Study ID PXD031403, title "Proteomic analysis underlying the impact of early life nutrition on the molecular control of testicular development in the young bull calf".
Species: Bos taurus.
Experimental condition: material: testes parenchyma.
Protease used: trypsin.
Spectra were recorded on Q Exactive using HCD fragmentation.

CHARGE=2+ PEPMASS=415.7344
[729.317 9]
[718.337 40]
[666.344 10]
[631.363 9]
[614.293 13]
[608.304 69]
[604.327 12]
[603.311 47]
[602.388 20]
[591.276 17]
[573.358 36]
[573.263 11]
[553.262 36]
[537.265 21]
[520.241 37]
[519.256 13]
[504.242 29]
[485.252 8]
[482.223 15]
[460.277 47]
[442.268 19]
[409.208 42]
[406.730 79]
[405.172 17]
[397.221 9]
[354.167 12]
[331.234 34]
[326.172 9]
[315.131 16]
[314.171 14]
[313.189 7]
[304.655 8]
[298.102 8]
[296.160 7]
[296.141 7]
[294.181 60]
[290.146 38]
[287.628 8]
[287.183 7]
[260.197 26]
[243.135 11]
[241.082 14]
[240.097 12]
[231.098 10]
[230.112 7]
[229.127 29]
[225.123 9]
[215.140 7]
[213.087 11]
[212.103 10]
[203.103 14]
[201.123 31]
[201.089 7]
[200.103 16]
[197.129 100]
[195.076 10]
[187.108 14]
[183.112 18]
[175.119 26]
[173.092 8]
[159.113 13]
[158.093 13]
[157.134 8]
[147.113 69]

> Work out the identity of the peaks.
147.113 → y1
260.197 → y2
331.234 → y3
460.277 → y4
573.358 → y5
287.183 → y5²⁺
442.268 → y4-H2O
240.097 → b2-H2O
241.082 → b2-NH3
354.167 → b3-NH3
482.223 → b4-H2O
553.262 → b5-H2O
666.344 → b6-H2O
230.112 → a2
406.730 → parent-H2O²⁺
296.160 → int(IEA-H2O)
314.171 → int(IEA)

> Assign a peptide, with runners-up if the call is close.
1. QEIEALK | 98%

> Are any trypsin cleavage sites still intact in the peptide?
Missed sites: 0.

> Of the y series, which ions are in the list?
y1, y2, y3, y4 and y5.

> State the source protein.
Kinectin 1 (KTN1, A0AAA9SFW6), residues 836 to 842; it is shared, with other genes numbering 1.